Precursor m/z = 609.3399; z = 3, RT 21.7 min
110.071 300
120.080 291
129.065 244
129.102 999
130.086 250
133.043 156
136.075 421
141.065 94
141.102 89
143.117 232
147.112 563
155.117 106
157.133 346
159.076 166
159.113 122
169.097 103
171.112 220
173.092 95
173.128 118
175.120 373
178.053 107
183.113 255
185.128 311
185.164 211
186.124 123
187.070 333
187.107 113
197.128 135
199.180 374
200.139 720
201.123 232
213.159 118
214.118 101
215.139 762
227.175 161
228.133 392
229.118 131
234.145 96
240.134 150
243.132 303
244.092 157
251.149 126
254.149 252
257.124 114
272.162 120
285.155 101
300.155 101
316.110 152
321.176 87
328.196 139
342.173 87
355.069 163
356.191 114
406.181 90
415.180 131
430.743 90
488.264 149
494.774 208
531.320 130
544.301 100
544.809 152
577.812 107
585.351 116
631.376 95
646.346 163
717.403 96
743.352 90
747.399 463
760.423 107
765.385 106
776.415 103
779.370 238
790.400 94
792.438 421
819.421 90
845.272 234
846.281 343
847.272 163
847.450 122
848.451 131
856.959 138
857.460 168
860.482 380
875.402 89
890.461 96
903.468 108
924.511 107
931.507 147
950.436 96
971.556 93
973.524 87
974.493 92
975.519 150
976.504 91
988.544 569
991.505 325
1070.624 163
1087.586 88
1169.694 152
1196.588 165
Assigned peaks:
mz,ion
129.102,y1-H2O
215.139,a2
147.112,y1
792.438,y14++
243.132,b2
130.086,y1-NH3
857.460,y15++ 13C
1070.624,y9
1169.694,y10
856.959,y15++
848.451,y15-NH3++
272.162,a3
585.351,y10++
300.155,b3
971.556,y8
Proposed sequence: LEGEEVVVTRPNDLKK
Conf.: 0.99
Mods: none
Molecular formula: C79H136N22O27
Bonds covered: 7 of 15
Order not shown by the fragments: E4-V6, T9-K15
Likely also present: GAVGALTDEVKR (2+, m/z 608.34): b2 129.065, y1 175.120, b3 228.133, b4 285.155, b5 356.191, y4 531.320, y5 646.346, y6 747.399, y7 860.482, y9 988.544

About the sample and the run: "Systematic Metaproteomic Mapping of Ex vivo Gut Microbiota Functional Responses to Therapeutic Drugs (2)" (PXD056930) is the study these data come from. The sample: organism: human gut metagenome; material: feces (ex vivo cultured gut microbiota). Digestion protease: trypsin. Instrument: Orbitrap Exploris 480, HCD.